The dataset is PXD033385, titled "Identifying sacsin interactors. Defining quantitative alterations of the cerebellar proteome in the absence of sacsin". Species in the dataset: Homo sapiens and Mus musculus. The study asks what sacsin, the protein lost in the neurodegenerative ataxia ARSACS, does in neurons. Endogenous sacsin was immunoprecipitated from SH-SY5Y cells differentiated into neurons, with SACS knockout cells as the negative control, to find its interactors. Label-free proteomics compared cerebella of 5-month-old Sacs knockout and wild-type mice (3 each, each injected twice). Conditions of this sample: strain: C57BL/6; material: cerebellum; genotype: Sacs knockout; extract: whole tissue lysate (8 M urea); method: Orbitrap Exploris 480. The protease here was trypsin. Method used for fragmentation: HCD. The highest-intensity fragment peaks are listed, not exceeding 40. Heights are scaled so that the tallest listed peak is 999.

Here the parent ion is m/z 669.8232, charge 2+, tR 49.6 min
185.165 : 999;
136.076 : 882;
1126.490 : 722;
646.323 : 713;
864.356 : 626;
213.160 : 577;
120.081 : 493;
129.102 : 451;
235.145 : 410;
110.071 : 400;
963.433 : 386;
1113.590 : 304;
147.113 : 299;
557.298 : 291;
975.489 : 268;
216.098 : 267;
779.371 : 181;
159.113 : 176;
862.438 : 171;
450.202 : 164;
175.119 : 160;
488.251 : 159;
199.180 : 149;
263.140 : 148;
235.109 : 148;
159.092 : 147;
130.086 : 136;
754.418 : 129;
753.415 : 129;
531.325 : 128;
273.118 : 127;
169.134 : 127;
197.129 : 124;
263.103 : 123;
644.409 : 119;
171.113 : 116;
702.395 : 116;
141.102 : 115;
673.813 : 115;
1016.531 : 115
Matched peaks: y1-H2O = 129.102 | y1-NH3 = 130.086 | immonium Y = 136.076 | y1 = 147.113 | int. PV-CO = 169.134 | a2 = 185.165 | int. PV = 197.129 | b2 = 213.160 | int. VY-CO = 235.145 | int. VY = 263.140 | y4 = 450.202 | y6 = 646.323 | y8 = 864.356 | y9 = 963.433 | y10 = 1126.490
Best candidate: LVYVCDPVMGDK - 0.99
Calculated monoisotopic mass: 1337.6359 Da | Error: -3.1 ppm | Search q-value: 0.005 | From protein: Pyridoxal kinase (Pdxk, Q8K183) | Organism: Mus musculus | Order not fixed by the main ion series: L1-V2, C5-D6, P7-V8, M9-D11